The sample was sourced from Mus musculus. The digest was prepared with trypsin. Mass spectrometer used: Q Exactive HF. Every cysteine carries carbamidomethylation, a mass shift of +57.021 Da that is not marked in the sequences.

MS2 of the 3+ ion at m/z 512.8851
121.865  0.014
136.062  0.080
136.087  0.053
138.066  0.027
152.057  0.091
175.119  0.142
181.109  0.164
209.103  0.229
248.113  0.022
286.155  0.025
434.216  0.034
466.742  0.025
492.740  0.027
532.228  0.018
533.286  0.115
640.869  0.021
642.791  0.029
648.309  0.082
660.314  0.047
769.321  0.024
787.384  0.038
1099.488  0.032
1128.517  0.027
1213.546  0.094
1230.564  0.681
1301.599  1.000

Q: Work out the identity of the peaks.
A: 1301.599 (y12-H3PO4), 1230.564 (y11-H3PO4), 209.103 (b2), 181.109 (a2), 175.119 (y1), 533.286 (y4), 648.309 (y5), 787.384 (y6-NH3), 434.216 (y3), 1099.488 (y8), 466.742 (y7(2+)), 286.155 (y2-NH3), 248.113 (b3-H2O)

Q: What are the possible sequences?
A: HAGGDS[+79.9663]QRDVMQR 99%

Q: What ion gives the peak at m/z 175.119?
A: m/z 175.119: y1, the last residue (R), charge 1+.